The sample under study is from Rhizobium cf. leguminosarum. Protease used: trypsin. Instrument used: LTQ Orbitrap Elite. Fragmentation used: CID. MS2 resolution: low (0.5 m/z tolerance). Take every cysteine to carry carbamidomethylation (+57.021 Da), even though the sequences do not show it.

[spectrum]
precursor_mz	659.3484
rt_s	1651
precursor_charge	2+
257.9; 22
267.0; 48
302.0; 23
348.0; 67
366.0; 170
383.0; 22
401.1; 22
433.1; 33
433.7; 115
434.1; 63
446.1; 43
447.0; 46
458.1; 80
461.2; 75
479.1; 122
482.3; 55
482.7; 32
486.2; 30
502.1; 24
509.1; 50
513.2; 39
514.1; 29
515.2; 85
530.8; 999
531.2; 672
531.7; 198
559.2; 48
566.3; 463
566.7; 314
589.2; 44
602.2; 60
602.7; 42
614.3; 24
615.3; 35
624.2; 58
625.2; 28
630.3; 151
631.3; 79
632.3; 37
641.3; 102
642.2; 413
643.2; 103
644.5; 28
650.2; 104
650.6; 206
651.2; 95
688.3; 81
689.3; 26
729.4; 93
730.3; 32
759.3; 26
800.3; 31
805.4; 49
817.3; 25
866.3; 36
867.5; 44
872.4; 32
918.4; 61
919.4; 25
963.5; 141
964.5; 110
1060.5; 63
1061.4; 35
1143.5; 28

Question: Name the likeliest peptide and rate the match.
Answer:
- GEAPPHVAIAAER (very high)

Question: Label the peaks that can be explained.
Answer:
y10++: 530.8
y11++: 566.3
y6: 630.3
y9: 963.5
y8++: 433.7
y9 isotope: 964.5
p-H2O++: 650.2
y7: 729.4
b7: 688.3
y6 isotope: 631.3
b5-H2O: 434.1
y10: 1060.5
y9++: 482.3
y5: 559.2
b6: 589.2
y4: 446.1
y8: 866.3
y10 isotope: 1061.4
y7 isotope: 730.3
b9: 872.4
b12: 1143.5
b8: 759.3
b7 isotope: 689.3

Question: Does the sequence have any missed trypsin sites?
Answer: No, none.

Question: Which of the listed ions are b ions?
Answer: b6, b7, b8, b9 and b12.